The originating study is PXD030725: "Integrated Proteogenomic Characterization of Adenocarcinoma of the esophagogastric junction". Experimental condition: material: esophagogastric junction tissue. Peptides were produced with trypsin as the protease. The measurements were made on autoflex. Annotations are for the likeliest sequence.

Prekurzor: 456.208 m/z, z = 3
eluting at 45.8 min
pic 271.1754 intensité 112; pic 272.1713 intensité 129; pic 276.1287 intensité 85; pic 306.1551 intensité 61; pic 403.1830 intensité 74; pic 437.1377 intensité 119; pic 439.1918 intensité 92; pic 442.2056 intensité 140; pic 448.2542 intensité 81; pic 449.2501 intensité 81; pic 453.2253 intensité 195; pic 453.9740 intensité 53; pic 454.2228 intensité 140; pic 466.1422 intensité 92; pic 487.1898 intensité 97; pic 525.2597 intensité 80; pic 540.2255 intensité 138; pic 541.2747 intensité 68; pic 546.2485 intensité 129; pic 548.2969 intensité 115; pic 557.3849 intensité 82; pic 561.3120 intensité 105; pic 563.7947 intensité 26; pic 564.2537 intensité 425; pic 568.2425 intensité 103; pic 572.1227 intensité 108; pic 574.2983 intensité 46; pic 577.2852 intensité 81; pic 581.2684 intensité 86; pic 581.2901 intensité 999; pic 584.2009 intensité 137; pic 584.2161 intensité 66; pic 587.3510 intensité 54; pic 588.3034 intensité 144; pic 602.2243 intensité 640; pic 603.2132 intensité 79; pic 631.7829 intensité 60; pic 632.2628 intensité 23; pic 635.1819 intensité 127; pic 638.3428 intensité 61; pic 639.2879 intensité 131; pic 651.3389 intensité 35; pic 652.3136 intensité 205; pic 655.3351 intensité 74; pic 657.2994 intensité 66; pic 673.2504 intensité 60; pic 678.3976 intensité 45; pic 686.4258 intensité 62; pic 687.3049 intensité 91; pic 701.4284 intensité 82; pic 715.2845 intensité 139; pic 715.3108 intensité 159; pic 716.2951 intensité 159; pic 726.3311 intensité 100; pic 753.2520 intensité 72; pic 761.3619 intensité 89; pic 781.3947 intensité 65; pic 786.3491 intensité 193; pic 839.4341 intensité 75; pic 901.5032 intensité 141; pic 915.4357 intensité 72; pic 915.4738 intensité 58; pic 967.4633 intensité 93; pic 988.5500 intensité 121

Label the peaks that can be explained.
306.1551 [y2], 453.2253 [y3], 487.1898 [b4], 564.2537 [y4-NH3], 581.2901 [y4], 584.2161 [b5-H2O], 602.2243 [b5], 652.3136 [y5], 687.3049 [a6], 715.3108 [b6], 786.3491 [b7], 967.4633 [y8]

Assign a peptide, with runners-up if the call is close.
  FHDSDLAQFMR (confidence 0.99)

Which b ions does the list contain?
b4, b5, b6 and b7.

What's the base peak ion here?
m/z 581.2901: y4, the last 4 residues (QFMR), charge 1+.

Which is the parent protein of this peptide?
Tripeptidyl-peptidase 1 (TPP1, O14773), residues 235 to 245.